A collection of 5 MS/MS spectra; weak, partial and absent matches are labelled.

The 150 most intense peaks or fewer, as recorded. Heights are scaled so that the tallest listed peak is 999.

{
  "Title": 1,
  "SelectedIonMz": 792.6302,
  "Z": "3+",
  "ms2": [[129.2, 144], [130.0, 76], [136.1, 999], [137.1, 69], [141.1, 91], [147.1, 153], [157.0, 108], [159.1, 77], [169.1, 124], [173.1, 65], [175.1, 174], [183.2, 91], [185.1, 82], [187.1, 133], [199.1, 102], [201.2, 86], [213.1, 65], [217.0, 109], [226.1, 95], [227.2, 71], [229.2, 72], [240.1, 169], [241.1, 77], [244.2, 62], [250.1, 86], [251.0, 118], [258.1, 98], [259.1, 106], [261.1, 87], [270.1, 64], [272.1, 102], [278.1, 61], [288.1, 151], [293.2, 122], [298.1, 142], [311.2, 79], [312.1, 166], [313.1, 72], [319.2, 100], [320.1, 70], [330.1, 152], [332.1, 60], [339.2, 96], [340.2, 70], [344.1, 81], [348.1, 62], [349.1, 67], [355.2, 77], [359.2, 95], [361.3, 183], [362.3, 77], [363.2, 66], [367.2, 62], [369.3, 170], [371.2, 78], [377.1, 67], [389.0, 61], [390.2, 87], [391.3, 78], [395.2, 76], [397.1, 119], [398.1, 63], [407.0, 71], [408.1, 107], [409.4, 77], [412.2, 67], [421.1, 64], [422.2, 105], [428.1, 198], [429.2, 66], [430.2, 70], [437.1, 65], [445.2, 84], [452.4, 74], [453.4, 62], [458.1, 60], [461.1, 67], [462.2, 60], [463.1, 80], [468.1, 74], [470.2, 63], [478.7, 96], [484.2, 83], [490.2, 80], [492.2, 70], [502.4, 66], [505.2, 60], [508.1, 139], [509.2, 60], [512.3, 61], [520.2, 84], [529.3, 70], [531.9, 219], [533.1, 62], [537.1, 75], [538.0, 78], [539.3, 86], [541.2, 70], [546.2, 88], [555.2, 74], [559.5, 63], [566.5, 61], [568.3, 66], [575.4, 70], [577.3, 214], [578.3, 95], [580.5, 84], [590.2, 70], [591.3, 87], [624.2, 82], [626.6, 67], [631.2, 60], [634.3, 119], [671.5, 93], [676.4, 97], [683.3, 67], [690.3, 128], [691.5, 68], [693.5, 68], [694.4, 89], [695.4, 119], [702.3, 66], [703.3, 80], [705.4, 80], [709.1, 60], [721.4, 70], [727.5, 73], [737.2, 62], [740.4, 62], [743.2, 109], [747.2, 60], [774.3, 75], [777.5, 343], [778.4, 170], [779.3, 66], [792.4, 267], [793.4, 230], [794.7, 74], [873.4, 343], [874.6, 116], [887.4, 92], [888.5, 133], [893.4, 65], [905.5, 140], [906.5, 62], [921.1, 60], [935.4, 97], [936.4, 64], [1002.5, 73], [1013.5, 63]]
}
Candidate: no peptide assigned

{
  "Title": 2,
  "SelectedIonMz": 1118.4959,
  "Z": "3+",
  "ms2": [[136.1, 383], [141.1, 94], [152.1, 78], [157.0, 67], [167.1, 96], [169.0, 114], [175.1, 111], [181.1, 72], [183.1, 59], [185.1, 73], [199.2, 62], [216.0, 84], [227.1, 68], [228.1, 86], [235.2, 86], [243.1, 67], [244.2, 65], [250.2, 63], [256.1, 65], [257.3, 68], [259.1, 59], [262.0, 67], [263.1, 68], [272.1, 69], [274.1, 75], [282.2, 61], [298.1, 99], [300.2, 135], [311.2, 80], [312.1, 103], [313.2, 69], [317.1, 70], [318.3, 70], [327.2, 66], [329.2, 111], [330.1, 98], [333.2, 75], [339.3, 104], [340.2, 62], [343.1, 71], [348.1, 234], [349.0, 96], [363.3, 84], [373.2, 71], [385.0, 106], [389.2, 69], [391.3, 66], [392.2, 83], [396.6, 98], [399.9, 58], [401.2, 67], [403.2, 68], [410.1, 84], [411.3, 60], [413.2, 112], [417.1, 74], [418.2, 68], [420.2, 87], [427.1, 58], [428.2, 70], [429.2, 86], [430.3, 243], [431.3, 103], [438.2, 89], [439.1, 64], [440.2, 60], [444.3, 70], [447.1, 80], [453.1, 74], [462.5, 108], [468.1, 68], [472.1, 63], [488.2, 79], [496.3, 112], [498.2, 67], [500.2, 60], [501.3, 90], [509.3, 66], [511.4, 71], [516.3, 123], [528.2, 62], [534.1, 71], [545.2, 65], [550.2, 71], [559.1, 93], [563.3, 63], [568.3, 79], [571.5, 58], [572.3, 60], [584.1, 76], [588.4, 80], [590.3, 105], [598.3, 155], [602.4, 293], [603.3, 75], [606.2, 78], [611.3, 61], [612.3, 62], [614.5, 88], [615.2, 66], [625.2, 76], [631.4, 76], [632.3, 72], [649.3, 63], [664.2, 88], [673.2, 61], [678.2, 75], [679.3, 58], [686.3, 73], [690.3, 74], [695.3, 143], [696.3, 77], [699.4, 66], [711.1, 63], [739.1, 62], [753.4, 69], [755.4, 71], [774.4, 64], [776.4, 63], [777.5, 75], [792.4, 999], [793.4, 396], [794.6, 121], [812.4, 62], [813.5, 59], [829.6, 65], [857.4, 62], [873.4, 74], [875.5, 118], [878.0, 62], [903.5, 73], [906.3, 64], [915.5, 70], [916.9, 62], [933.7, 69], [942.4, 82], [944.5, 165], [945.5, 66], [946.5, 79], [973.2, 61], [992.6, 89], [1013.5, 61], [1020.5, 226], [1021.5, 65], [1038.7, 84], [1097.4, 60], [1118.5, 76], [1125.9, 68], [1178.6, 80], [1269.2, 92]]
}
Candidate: unknown

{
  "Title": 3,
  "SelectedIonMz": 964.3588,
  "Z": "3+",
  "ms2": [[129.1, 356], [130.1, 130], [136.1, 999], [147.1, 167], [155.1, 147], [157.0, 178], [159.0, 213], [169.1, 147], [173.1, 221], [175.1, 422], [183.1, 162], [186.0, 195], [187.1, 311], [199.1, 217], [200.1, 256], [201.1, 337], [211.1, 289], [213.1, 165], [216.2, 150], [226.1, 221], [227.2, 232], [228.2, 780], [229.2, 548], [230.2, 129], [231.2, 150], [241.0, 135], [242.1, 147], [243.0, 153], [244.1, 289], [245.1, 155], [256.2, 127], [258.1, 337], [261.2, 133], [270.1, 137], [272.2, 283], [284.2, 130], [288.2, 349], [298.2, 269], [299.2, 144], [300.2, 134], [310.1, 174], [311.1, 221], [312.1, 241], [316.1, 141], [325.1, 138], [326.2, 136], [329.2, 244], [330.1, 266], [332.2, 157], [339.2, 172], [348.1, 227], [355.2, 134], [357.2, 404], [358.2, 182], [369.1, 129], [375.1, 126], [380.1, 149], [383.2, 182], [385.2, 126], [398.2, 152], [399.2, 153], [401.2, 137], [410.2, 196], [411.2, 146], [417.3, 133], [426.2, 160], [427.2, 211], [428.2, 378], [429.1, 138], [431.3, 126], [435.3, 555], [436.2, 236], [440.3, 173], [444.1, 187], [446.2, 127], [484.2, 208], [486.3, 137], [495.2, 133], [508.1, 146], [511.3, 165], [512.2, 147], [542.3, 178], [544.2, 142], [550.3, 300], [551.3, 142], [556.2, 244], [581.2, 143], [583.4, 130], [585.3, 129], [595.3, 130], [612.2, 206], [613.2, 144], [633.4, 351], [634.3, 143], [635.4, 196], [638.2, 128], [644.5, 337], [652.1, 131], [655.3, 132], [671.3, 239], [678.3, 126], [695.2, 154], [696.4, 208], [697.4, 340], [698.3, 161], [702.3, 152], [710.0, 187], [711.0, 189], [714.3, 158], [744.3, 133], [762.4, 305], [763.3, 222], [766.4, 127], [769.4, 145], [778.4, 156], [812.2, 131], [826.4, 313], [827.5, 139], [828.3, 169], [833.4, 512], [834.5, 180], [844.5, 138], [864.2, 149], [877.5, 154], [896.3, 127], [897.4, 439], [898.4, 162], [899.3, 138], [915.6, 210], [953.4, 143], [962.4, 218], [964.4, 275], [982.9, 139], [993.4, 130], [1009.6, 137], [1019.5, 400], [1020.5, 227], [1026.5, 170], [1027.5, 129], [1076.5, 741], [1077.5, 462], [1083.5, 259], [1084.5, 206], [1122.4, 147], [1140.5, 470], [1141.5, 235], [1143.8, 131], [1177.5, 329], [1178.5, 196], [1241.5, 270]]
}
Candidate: VQEAQDS(ph)DSDT(ph)EGGATGGEAEM(ox)DFLR (25%); alternatively VQEAQDS(ph)DS(ph)DTEGGATGGEAEM(ox)DFLR (25%); alternatively VQEAQDSDS(ph)DT(ph)EGGATGGEAEM(ox)DFLR (25%); alternatively VQEAQDSDS(ph)DTEGGAT(ph)GGEAEM(ox)DFLR (10%)
The doubt is over which residue is modified.
Assignments, assuming the first:
175.1	y1
288.2	y2
435.3	y3
550.3	y4
697.4	y5
826.4	y6
897.4	y7
1026.5	y8
1083.5	y9
1140.5	y10
1241.5	y11
778.4	y15^2
228.2	b2
357.2	b3
428.2	b4
556.2	b5
671.3	b6
953.4	b8
417.3	y3-H2O
211.1	b2-NH3
339.2	b3-H2O
410.2	b4-H2O
200.1	a2
329.2	a3
1122.4	b22-H3PO4^2 or y10-H2O
429.1	b4 M+1
551.3	y4 M+1
698.3	y5 M+1
898.4	y7 M+1
1084.5	y9 M+1
1141.5	y10 M+1

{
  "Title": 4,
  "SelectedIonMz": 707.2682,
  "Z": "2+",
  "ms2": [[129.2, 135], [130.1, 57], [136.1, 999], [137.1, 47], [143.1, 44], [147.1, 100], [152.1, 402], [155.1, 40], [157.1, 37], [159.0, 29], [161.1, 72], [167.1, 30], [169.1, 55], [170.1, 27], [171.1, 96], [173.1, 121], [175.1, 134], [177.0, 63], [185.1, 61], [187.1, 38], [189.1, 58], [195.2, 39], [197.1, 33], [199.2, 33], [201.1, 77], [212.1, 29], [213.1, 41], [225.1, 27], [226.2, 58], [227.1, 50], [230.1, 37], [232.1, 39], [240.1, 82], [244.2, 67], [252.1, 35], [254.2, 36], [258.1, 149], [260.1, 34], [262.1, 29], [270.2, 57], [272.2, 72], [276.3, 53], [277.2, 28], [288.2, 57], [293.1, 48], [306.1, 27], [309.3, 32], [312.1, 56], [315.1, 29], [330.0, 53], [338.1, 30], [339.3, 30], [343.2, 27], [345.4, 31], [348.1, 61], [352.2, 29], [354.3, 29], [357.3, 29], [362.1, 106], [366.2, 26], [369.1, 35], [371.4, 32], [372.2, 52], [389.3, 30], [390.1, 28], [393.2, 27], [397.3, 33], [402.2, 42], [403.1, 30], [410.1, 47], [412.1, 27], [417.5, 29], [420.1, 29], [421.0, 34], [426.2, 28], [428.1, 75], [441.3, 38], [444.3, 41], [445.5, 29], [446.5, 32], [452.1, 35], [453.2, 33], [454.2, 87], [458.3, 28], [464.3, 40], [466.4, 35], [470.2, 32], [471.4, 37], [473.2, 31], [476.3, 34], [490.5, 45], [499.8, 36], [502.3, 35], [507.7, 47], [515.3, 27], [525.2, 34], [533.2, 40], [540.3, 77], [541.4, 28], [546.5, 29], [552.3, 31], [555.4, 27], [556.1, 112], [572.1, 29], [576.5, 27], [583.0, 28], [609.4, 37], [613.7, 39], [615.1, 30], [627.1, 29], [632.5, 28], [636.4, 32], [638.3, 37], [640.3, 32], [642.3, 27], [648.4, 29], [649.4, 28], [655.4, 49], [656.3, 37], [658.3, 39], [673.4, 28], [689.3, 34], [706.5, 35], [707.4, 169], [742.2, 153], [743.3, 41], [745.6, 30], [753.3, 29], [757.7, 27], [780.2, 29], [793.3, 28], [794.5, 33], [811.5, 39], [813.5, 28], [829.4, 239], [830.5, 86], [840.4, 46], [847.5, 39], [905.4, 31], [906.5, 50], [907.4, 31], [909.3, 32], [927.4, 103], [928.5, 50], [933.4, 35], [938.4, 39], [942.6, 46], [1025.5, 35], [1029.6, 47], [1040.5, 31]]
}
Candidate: unassigned

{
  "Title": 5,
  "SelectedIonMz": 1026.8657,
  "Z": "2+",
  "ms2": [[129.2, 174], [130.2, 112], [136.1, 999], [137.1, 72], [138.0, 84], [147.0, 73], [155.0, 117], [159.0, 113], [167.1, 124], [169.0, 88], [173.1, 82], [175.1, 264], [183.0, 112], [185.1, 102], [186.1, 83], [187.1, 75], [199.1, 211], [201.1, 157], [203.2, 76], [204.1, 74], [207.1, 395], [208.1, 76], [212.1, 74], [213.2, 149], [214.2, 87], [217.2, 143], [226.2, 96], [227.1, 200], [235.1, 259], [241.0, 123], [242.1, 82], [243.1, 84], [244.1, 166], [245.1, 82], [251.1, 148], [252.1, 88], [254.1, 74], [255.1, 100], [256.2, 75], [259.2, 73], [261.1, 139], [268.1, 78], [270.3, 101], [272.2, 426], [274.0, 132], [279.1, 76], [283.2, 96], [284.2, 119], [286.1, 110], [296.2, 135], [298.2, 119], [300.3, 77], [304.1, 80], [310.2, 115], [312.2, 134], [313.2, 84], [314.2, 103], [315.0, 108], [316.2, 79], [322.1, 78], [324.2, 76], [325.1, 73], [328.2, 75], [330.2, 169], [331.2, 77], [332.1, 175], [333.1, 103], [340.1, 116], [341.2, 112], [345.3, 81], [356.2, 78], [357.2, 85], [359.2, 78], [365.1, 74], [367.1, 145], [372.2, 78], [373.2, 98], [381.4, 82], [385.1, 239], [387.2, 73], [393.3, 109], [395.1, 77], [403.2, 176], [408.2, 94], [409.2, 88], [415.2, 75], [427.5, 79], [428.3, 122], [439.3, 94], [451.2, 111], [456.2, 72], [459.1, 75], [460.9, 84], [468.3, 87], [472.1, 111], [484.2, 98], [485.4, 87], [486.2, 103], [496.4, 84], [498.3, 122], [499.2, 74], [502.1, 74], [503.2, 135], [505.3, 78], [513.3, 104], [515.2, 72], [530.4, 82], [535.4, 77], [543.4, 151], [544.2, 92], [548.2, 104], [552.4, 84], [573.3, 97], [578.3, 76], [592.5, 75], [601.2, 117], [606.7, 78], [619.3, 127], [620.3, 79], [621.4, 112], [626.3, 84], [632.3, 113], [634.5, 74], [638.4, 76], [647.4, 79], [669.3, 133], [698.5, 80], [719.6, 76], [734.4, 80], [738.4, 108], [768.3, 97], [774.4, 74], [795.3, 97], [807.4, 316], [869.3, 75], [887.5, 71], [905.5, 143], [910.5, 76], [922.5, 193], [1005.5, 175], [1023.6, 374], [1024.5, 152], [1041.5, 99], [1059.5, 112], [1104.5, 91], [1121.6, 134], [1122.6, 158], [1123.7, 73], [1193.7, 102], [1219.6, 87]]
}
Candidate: none found

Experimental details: Sample organism: Mus musculus. The mass spectrometer was Orbitrap Fusion Lumos. Expect fragment mass errors of up to 0.5 m/z.